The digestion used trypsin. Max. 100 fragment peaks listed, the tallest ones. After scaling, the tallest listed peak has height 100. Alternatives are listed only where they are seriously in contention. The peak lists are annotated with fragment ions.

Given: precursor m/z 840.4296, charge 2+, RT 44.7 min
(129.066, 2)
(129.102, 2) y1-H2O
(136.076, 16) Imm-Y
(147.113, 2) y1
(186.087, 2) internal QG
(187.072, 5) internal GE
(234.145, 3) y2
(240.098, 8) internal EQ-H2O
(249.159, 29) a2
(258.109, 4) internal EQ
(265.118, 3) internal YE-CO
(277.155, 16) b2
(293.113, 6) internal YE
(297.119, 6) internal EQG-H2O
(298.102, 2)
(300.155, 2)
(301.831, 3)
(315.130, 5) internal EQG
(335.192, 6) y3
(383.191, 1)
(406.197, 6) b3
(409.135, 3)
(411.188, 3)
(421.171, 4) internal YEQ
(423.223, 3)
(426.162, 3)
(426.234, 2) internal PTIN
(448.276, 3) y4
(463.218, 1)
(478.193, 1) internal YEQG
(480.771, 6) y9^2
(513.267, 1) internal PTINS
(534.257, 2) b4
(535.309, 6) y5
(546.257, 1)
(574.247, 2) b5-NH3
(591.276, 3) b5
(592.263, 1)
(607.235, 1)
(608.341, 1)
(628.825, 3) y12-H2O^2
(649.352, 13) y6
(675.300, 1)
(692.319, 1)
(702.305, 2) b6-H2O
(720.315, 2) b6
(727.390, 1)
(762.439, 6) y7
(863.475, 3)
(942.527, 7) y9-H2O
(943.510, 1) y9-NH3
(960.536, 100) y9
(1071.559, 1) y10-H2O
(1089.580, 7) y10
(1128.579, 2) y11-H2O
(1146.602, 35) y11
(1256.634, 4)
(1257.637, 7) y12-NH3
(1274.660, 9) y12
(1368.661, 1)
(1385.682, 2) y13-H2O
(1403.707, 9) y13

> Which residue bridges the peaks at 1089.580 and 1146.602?
Between the peaks lies a gap of 57.022, matching glycine (G), for which the residue mass is 57.021.

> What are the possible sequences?
LYEQGEPTINSLTSK [firm, 99%]

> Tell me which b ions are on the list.
b2, b3, b4, b5 and b6.

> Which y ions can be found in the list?
y1, y2, y3, y4, y5, y6, y7, y9, y10, y11, y12 and y13.

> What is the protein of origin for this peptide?
Importin N-terminal domain-containing protein (SMACR_03371, A0A8S8ZXC8), residues 1028 to 1042; it is shared, with other genes numbering 1.